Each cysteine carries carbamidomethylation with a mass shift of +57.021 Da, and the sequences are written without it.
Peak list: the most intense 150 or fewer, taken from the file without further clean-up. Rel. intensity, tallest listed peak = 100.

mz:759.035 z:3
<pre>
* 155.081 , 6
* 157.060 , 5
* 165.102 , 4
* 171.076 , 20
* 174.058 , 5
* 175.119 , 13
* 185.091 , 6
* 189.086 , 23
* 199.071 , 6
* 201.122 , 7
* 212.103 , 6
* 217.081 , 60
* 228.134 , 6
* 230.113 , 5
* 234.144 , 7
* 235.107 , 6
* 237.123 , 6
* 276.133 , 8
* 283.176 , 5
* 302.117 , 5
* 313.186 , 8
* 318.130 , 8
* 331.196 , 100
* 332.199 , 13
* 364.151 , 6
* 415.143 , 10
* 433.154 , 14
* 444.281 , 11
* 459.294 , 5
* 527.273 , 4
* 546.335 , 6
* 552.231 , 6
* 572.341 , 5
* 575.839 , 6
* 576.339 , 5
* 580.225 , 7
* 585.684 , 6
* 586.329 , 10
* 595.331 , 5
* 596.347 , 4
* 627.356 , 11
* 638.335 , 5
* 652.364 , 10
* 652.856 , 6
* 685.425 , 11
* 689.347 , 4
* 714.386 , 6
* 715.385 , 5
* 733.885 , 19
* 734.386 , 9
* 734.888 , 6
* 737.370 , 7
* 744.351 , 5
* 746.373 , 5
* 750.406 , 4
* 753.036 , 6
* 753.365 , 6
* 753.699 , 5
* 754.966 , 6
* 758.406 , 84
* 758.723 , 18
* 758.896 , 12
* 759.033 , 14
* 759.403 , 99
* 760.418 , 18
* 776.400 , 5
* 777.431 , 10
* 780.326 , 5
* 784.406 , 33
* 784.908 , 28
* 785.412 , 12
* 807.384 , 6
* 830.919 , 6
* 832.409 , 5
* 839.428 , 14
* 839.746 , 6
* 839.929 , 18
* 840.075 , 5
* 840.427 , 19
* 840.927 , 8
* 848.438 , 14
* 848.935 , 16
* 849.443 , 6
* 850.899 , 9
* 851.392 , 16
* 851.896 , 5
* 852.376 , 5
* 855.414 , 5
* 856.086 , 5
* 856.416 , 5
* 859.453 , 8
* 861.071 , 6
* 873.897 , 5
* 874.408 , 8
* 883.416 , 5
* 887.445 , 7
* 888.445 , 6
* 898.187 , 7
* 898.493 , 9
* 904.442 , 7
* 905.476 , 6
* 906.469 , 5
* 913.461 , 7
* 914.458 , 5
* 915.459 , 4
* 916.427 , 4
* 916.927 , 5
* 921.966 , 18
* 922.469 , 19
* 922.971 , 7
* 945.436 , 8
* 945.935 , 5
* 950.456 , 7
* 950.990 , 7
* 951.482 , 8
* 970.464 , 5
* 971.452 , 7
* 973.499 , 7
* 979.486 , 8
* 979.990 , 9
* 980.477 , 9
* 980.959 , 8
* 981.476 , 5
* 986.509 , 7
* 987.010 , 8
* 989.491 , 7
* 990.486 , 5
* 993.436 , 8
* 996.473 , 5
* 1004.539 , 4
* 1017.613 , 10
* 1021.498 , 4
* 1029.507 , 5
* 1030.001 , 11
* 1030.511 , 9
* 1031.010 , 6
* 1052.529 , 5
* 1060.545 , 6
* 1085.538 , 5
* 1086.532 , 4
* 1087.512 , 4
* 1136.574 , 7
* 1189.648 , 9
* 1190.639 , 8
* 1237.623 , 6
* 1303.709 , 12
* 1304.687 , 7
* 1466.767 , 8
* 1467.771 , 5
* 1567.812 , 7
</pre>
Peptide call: TDTDFQTYNGDGFKLQIPSK (99%)
Formula: C101H151N25O35
Theoretical neutral mass: 2274.0804 Da
Intensity explained: 49%
Backbone bonds with an ion: 15 of 19
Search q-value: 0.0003
Precursor neutral mass: 2274.083 Da
Stretches of unproven order: G10-D11, G12-K14, S19-K20
Annotated peaks:
185.091: int(PS)
189.086: a2+
199.071: b2-H2O+
212.103: int(QT-H2O)
217.081: b2+
230.113: int(QT)
234.144: y2+
276.133: int(FQ)
313.186: y3-H2O+
318.130: b3+
331.196: y3+
332.199: y3+ iso1
364.151: int(TDF)
415.143: b4-H2O+
433.154: b4+
444.281: y4+
552.231: a5+
572.341: y5+
580.225: b5+
586.329: y11-H2O++
595.331: y11++
652.364: y12++
685.425: y6+
733.885: y13++
734.386: y13++ iso1
734.888: y13++ iso2
753.036: parent-H2O+++
753.365: parent-H2O+++ iso1
753.699: parent-H2O+++ iso2
759.033: parent+++
784.406: y14++
784.908: y14++ iso1
785.412: y14++ iso2
839.428: y15-H2O++
839.929: y15-NH3++
840.427: y15-NH3++ iso1
840.927: y15-NH3++ iso2
848.438: y15++
848.935: y15++ iso1
849.443: y15++ iso2
852.376: b15++
913.461: y16-NH3++
921.966: y16++
922.469: y16++ iso1
922.971: y16++ iso2
970.464: y17-H2O++
979.486: y17++
979.990: y17++ iso1
1017.613: y9+
1021.498: y18-NH3++
1030.001: y18++
1030.511: y18++ iso1
1031.010: y18++ iso2
1087.512: y19++
1189.648: y11+
1303.709: y12+
1466.767: y13+
1467.771: y13+ iso1
1567.812: y14+

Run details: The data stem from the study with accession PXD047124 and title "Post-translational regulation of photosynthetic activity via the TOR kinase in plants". The sample derives from Nicotiana benthamiana. Experimental condition: material: leaf; treatment: vehicle (DMSO). The digestion used trypsin. Data were collected with HCD fragmentation on Q Exactive.